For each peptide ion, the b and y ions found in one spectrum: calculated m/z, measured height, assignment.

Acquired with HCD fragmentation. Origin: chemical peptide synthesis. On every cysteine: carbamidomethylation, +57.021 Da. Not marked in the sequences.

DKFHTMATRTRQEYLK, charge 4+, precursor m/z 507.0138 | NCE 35
(147.113,100.0) (y1)
(244.129,38.1) (b2)
(260.197,15.9) (y2)
(264.632,4.8) (b4^2+)
(391.198,17.5) (b3)
(466.250,4.8) (y11^3+)
(469.259,3.2) (y7^2+)
(499.933,30.2) (y12^3+)
(528.257,7.9) (b4)
(534.932,11.1) (b13^3+)
(545.619,92.0) (y13^3+)
(547.309,4.8) (y8^2+)
(594.642,71.4) (y14^3+)
(626.981,14.3) (b15^3+)
(698.872,22.2) (y11^2+)
(749.396,61.9) (y12^2+)
(817.925,6.3) (y13^2+)

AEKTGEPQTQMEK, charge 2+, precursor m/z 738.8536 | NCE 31
(147.113,11.0) (y1)
(201.087,10.0) (b2)
(276.155,10.0) (y2)
(329.182,15.0) (b3)
(407.196,14.0) (y3)
(430.230,22.0) (b4)
(487.251,5.0) (b5)
(535.254,8.0) (y4)
(616.294,34.0) (b6)
(636.302,13.0) (y5)
(638.814,55.0) (y11^2+)
(703.335,7.0) (y12^2+)
(764.361,3.0) (y6)
(841.405,2.0) (b8)
(861.413,100.0) (y7)
(942.453,1.0) (b9)
(990.456,7.0) (y8)
(1047.478,52.0) (y9)
(1070.511,3.0) (b10)
(1148.525,62.0) (y10)
(1201.552,3.0) (b11)
(1276.620,7.0) (y11)
(1330.594,4.0) (b12)

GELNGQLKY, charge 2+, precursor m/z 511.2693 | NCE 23
(182.081,71.0) (y1)
(187.071,69.0) (b2)
(300.155,29.0) (b3)
(310.176,48.0) (y2)
(414.198,13.0) (b4)
(418.237,66.0) (y7^2+)
(420.732,15.0) (b8^2+)
(423.260,17.0) (y3)
(471.220,3.0) (b5)
(482.759,5.0) (y8^2+)
(551.319,5.0) (y4)
(599.278,9.0) (b6)
(608.340,43.0) (y5)
(712.362,35.0) (b7)
(722.383,100.0) (y6)
(835.467,88.0) (y7)
(840.457,38.0) (b8)

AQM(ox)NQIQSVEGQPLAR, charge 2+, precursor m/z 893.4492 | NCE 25
(175.119,10.5) (y1)
(200.103,5.3) (b2)
(246.156,13.2) (y2)
(347.138,10.5) (b3)
(456.293,100.0) (y4)
(461.181,5.3) (b4)
(584.352,5.3) (y5)
(589.240,18.4) (b5)
(641.373,34.2) (y6)
(702.324,26.3) (b6)
(770.416,47.4) (y7)
(793.901,15.8) (y14^2+)
(830.383,15.8) (b7)
(869.484,15.8) (y8)
(917.415,7.9) (b8)
(956.516,44.7) (y9)
(1016.483,15.8) (b9)
(1084.575,57.9) (y10)
(1145.526,10.5) (b10)
(1197.659,21.1) (y11)
(1325.717,7.9) (y12)
(1330.606,26.3) (b12)
(1439.760,7.9) (y13)

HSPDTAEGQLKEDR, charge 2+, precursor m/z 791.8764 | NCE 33
(175.119,13.0) (y1)
(225.098,100.0) (b2)
(290.146,8.0) (y2)
(437.178,4.0) (b4)
(538.226,1.0) (b5)
(547.283,4.0) (y4)
(573.791,5.0) (y10^2+)
(609.263,1.0) (b6)
(631.305,2.0) (y11^2+)
(660.367,3.0) (y5)
(679.831,35.0) (y12^2+)
(723.347,25.0) (y13^2+)
(738.305,4.0) (b7)
(788.426,1.0) (y6)
(845.448,13.0) (y7)
(923.385,2.0) (b9)
(974.490,8.0) (y8)
(1036.469,2.0) (b10)
(1045.527,7.0) (y9)
(1146.575,18.0) (y10)
(1261.602,5.0) (y11)
(1293.607,2.0) (b12)
(1358.655,95.0) (y12)
(1408.634,3.0) (b13)
(1445.687,12.0) (y13)

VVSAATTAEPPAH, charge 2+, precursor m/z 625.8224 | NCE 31
(156.077,8.0) (y1)
(199.144,24.0) (b2)
(286.176,8.0) (b3)
(324.167,6.0) (y3)
(421.219,100.0) (y4)
(428.250,5.0) (b5)
(550.262,6.0) (y5)
(621.299,12.0) (y6)
(722.347,15.0) (y7)
(823.394,22.0) (y8)
(894.432,15.0) (y9)
(965.469,5.0) (y10)
(1052.501,28.0) (y11)

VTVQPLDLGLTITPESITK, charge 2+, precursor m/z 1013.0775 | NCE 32
(147.113,4.0) (y1)
(201.123,57.0) (b2)
(248.160,19.0) (y2)
(300.192,5.0) (b3)
(361.245,5.0) (y3)
(428.250,16.0) (b4)
(448.277,17.0) (y4)
(674.372,100.0) (y6)
(753.414,3.0) (b7)
(775.420,52.0) (y7)
(799.456,15.0) (y15^2+)
(888.504,25.0) (y8)
(989.551,47.0) (y9)
(1102.635,21.0) (y10)
(1159.657,60.0) (y11)
(1272.741,28.0) (y12)
(1387.768,23.0) (y13)
(1500.852,9.0) (y14)
(1597.905,75.0) (y15)

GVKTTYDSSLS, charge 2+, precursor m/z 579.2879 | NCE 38
(106.050,61.0) (y1)
(157.097,40.0) (b2)
(219.134,100.0) (y2)
(285.192,19.0) (b3)
(306.166,3.0) (y3)
(383.193,17.0) (b7^2+)
(386.240,33.0) (b4)
(426.709,3.0) (b8^2+)
(487.287,36.0) (b5)
(501.243,3.0) (y9^2+)
(650.351,35.0) (b6)
(765.378,53.0) (b7)
(852.410,10.0) (b8)
(939.442,23.0) (b9)
(1001.479,4.0) (y9)

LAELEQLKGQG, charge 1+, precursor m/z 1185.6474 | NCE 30
(185.128,14.0) (b2)
(261.119,5.0) (y3)
(314.171,64.0) (b3)
(389.214,99.0) (y4)
(427.255,32.0) (b4)
(502.298,51.0) (y5)
(556.298,45.0) (b5)
(630.357,18.0) (y6)
(684.356,100.0) (b6)
(759.400,15.0) (y7)
(797.440,59.0) (b7)
(872.484,11.0) (y8)
(925.535,10.0) (b8)
(982.557,43.0) (b9)
(1001.526,6.0) (y9)
(1110.615,44.0) (b10)

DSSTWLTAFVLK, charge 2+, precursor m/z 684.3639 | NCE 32
(147.113,13.0) (y1)
(203.066,24.0) (b2)
(260.197,25.0) (y2)
(290.098,2.0) (b3)
(359.265,17.0) (y3)
(391.146,5.0) (b4)
(489.295,2.0) (y8^2+)
(506.334,20.0) (y4)
(577.225,2.0) (b5)
(577.371,22.0) (y5)
(678.419,84.0) (y6)
(690.309,1.0) (b6)
(791.503,100.0) (y7)
(977.582,64.0) (y8)
(1078.630,17.0) (y9)
(1165.662,9.0) (y10)

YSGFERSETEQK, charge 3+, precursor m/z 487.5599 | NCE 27
(147.113,4.0) (y1)
(251.103,9.0) (b2)
(275.171,4.0) (y2)
(439.222,3.0) (y7^2+)
(503.744,4.0) (y8^2+)
(505.262,2.0) (y4)
(577.278,6.0) (y9^2+)
(605.789,80.0) (y10^2+)
(649.305,100.0) (y11^2+)

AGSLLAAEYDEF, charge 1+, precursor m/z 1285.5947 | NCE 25
(216.098,4.0) (b3)
(295.129,5.0) (y2)
(329.182,24.0) (b4)
(410.156,8.0) (y3)
(442.266,53.0) (b5)
(513.303,81.0) (b6)
(573.219,21.0) (y4)
(584.340,78.0) (b7)
(702.262,12.0) (y5)
(713.383,100.0) (b8)
(773.299,28.0) (y6)
(844.336,26.0) (y7)
(876.446,42.0) (b9)
(957.420,18.0) (y8)
(991.473,42.0) (b10)
(1070.504,4.0) (y9)
(1120.516,34.0) (b11)
(1157.536,2.0) (y10)